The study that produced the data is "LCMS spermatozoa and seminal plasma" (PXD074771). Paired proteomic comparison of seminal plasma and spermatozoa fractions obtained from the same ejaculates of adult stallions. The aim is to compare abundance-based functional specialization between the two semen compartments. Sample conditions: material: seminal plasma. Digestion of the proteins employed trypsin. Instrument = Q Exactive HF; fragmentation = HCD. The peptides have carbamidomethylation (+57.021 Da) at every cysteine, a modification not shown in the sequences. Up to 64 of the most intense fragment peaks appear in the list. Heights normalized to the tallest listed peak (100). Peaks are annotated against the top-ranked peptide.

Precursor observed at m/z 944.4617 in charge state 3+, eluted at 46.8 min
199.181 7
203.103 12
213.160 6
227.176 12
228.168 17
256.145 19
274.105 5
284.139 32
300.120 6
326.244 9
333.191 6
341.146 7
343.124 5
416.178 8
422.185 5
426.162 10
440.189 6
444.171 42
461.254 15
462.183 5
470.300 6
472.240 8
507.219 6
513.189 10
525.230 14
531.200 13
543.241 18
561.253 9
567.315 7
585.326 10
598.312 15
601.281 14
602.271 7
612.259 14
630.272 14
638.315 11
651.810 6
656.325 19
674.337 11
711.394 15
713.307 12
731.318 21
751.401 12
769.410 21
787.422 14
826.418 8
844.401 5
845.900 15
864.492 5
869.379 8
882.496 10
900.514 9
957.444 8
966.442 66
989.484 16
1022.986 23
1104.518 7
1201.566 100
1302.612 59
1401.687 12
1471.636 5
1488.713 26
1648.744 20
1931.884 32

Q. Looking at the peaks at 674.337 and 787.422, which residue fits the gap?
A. It works out to 113.085, which fits leucine or isoleucine (L/I) (residue mass 113.084).

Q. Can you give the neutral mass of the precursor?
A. Result 2830.363 Da; calc: (m/z − 1.00728) × 3.

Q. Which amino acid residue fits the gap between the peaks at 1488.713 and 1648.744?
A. Observed difference: 160.031. Matching residue: cysteine (C) with carbamidomethylation. Residue mass: 160.031.

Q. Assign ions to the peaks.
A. y2 +WK (333.191) | y4 +GA (461.254) | y5 +H (598.312) | y6 +L (711.394) | y7 +D (826.418) | y8 +Y (989.484) | y9 +D (1104.518) | y10 +P (1201.566) | y10^2+ (601.281) | y11 +T (1302.612) | y11^2+ (651.810) | y12 +V (1401.687) | y13 +S (1488.713) | y14 +C (1648.744) | y16 +PW (1931.884) | y16^2+ (966.442) | y17^2+ +I (1022.986) | b2 +TT (203.103) | b5 +DGS (462.183) | b6 +V (561.253) | b7 +L (674.337) | b8 +L (787.422) | y16-H2O^2+ (957.444) | b3-H2O (300.120) | b5-H2O (444.171) | b6-H2O (543.241) | b7-H2O (656.325) | b8-H2O (769.410) | b9-H2O (882.496) | internal-LL-CO (199.181) | internal-VL (213.160) | internal-LL (227.176) | internal-PW-CO (256.145) | internal-TDG (274.105) | internal-PW (284.139) | internal-VLL (326.244) | internal-PWCS (531.200) | internal-PWCSV (630.272) | internal-PWCSVT (731.318)

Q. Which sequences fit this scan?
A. TTDGSVLLIPWCSVTPDYDLHGAWK (0.99)